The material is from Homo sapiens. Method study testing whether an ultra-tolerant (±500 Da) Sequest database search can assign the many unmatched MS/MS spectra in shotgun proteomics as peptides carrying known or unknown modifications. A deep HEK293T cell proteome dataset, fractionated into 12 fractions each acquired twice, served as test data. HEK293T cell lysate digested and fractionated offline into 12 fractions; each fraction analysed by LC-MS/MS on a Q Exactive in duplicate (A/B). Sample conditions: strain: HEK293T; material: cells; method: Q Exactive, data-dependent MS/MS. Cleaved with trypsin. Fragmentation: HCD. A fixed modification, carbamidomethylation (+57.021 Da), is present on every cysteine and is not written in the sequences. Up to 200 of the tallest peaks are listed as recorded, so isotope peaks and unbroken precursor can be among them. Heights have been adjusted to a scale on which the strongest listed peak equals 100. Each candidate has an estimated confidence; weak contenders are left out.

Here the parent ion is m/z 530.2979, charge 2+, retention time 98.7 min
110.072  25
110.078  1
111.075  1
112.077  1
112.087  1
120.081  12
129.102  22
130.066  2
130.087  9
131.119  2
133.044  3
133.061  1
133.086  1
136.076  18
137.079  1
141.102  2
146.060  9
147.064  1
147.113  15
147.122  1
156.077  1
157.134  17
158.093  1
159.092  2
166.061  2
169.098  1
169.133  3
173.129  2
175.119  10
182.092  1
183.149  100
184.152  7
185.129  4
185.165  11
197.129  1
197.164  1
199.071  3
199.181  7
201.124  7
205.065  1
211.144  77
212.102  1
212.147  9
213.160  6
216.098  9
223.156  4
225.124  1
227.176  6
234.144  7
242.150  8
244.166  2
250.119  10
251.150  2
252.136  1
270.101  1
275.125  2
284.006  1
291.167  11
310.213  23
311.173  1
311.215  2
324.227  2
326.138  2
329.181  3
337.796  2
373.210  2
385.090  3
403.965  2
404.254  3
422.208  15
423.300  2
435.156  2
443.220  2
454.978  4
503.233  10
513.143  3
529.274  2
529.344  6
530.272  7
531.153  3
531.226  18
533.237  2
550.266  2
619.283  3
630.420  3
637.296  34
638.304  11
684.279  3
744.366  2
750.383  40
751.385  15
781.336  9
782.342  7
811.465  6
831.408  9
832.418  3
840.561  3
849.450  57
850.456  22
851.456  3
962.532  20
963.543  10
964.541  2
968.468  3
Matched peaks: 147.113 (y1 +K), 234.144 (y2 +S), 291.167 (y3 +G), 422.208 (y4 +M), 550.266 (y5 +Q), 637.296 (y6 +S), 750.383 (y7 +I), 849.450 (y8 +V), 962.532 (y9 +L), 211.144 (b2 +PL), 310.213 (b3 +V), 423.300 (b4 +I), 129.102 (y1-H2O), 130.087 (y1-NH3), 533.237 (y5-NH3), 619.283 (y6-H2O), 183.149 (a2), 173.129 (int(IS-CO)), 185.165 (int(LV-CO)), 201.124 (int(IS)), 213.160 (int(LV)), 216.098 (int(SQ)), 311.173 (int(ISQ-H2O)), 329.181 (int(ISQ)), 184.152 (a2 iso1), 212.147 (b2 iso1), 311.215 (b3 iso1), 638.304 (y6 iso1), 751.385 (y7 iso1), 850.456 (y8 iso1), 851.456 (y8 iso2), 963.543 (y9 iso1), 964.541 (y9 iso2)
Possible identities:
* PLVISQMGSK, 99%
Formula: C46H82N12O14S | Calculated monoisotopic mass: 1058.5794 Da | Error: +1.7 ppm | Cleavages seen: 9 of 9